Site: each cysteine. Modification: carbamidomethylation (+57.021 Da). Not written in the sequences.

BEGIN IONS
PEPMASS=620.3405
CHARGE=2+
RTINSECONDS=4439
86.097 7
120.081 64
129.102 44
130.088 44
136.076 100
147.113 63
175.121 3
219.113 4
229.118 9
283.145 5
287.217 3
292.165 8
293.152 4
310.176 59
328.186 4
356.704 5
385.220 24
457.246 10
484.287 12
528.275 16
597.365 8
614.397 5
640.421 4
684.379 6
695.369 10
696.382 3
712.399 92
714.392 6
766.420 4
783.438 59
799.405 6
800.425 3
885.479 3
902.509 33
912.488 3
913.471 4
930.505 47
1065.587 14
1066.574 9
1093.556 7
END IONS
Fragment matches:
147.113	y1
310.176	y2
457.246	y3
528.275	y4
385.220	b3
484.287	b4
597.365	b5
712.399	b6
356.704	b6(2+)
783.438	b7
930.505	b8
1093.556	b9
129.102	y1-18
130.088	y1-17
292.165	y2-18
293.152	y2-17
695.369	b6-17
912.488	b8-18
913.471	b8-17
902.509	a8
219.113	internal AF
229.118	internal LD
328.186	internal LDV
86.097	Imm-L/I
120.081	Imm-F
136.076	Imm-Y
Proposed peptide: RLDVLDAFYK
ID confidence: very high
Could also be: none close
Chemical formula: C58H90N14O16 | Intensity explained: 91% | Bonds covered: 7 of 9 | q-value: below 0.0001 | Observed mass: 1238.666 Da

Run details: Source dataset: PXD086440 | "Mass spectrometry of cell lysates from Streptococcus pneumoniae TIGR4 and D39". Species listed for the study: Streptococcus pneumoniae TIGR4 and Streptococcus pneumoniae D39. Recorded for this sample: strain: TIGR4; genotype: wild type; material: cell lysate; extract: size-exclusion fractions 4-5, >10 kDa, SDS-PAGE band. The digestion used trypsin. The spectra were recorded on Q Exactive HF.